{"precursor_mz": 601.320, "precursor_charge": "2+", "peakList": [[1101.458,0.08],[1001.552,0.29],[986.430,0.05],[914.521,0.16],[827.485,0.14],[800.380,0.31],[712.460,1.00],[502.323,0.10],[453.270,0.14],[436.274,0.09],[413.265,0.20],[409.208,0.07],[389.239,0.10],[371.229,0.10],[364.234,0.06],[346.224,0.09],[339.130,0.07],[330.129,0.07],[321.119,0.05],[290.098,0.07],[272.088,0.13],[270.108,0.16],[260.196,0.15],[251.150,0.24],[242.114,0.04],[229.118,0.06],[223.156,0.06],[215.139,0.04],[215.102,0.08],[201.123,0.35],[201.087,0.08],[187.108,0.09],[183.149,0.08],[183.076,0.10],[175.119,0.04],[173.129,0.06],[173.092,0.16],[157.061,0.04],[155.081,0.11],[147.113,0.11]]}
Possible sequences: {"EASSDPLLELK": "firm"}
Modifications: none; Chemical formula: C52H88N12O20; Cleavages seen: 8 of 10; Source protein: WD repeat-containing protein 74 (Wdr74, Q8VCG3); Residues: 118-128; Taxon: Mus musculus; Measured neutral mass: 1200.625 Da; Stretches of unproven order: E1-A2, P6-L7
What each peak is: y1 (147.113), a2 (173.092), b2-H2O (183.076), b2 (201.087), y2 (260.196), b3-H2O (270.108), int. SSD-H2O (272.088), int. SSD (290.098), y3-H2O (371.229), y3 (389.239), int. PLLE (453.270), y4 (502.323), y6 (712.460), y7 (827.485), y8 (914.521), y9 (1001.552)

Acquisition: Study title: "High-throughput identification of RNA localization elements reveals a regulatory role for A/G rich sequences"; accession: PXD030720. Sample organism: Mus musculus. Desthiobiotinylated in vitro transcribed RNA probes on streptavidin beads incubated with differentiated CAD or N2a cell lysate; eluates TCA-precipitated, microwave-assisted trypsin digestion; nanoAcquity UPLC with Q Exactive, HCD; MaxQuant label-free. Recorded for this sample: material: RNA pull-down eluate from differentiated neuronal cell lysate; extract: desthiobiotinylated RNA affinity purification. Protease used: trypsin. The experiment used Q Exactive HF as its mass spectrometer. Multiply charged fragments may be listed at their singly charged m/z, since the data were charge-deconvoluted.